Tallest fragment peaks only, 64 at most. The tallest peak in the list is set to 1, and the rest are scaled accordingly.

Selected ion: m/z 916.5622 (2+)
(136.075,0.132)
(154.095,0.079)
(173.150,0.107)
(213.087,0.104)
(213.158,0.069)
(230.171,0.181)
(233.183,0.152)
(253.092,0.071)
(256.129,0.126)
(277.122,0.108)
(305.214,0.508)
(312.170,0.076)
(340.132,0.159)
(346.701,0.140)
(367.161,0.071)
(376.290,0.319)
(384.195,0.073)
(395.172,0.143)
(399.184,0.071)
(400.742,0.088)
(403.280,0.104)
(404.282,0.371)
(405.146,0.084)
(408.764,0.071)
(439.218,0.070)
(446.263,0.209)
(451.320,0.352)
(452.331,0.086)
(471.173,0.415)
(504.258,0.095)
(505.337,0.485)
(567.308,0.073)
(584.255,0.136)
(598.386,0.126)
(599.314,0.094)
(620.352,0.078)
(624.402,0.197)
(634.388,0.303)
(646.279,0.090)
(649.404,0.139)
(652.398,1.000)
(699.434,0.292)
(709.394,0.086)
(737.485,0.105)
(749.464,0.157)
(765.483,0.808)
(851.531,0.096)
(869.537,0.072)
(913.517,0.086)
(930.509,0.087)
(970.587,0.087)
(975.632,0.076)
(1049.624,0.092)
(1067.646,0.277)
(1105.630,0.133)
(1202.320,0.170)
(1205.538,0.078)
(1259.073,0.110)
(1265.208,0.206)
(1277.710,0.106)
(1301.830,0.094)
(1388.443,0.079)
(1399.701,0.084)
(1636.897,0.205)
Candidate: (+304.21)-VTFLPTGITFK(+304.21) [near certain, 99%]
Modified residues: a TMTpro tag on the N-terminus and a TMTpro tag on K11; Molecular formula: C76[13C]14H144N14[15N]4O21; Calculated monoisotopic mass: 1831.1105 Da; Cleavages seen: 8 of 10; Species: Homo sapiens; Residues whose order the peaks leave open: T2-F3, G7-I8
Fragment assignments: y1 = 451.32, y2 = 598.39, y3 = 699.43, y5 = 869.54, y6 = 970.59, y7 = 1067.65, b1 = 404.28, b3 = 652.40, b4 = 765.48, y5-H2O = 851.53, y7-H2O = 1049.62, b3-H2O = 634.39, a1 = 376.29, a3 = 624.40, a4 = 737.49, internal PTG = 256.13, cleaved tag = 305.21

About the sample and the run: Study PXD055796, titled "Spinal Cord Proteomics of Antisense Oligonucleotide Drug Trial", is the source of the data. Species sampled: Homo sapiens. Protein digestion was performed with trypsin. Setup: Orbitrap Astral, HCD.